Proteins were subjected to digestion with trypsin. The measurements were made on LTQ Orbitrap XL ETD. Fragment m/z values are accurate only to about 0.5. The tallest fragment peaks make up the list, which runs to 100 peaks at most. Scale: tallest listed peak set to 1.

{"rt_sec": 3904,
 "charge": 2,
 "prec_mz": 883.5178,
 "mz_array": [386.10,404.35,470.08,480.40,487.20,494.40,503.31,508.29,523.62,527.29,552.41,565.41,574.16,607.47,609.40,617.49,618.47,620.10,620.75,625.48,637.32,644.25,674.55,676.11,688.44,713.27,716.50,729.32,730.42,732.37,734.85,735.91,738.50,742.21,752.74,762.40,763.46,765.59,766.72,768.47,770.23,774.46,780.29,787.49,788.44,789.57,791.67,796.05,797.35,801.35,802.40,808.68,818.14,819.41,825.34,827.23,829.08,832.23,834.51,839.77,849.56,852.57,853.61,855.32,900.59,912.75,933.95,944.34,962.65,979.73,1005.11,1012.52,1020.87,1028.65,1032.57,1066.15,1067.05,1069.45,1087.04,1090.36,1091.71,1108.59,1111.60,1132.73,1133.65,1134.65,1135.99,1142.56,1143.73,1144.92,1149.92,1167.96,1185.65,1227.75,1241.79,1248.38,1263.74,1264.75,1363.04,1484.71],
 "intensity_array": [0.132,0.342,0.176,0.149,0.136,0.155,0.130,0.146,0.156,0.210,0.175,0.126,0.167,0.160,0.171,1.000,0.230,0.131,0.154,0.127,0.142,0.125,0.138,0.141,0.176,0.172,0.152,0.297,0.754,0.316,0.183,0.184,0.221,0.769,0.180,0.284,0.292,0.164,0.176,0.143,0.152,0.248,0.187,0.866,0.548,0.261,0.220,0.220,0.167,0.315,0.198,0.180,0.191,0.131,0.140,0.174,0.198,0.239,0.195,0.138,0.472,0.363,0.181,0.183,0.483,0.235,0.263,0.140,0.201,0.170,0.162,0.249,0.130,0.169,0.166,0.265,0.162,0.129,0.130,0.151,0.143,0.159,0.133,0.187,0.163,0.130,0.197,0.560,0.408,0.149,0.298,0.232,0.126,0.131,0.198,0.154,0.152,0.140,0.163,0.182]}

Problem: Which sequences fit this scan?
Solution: IIANLVNQLGINVTQR [0.99]

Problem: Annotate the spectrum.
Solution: 404.35 y3; 503.31 y4; 617.49 y5; 730.42 y6; 787.49 y7; 900.59 y8; 1028.65 y9; 1142.56 y10; 1241.79 y11; 827.23 y15^2; 738.50 b7; 979.73 b9; 1149.92 b11; 1263.74 b12; 1363.04 b13; 508.29 b5-NH3; 607.47 b6-NH3; 849.56 b8-NH3; 962.65 b9-NH3; 1132.73 b11-NH3; 618.47 y5+i; 788.44 y7+i; 1133.65 b11-NH3+i; 1143.73 y10+i; 1264.75 b12+i

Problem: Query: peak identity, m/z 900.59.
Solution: m/z: 900.59 | Ion: y8 | Description: the last 8 residues (LGINVTQR), charge 1+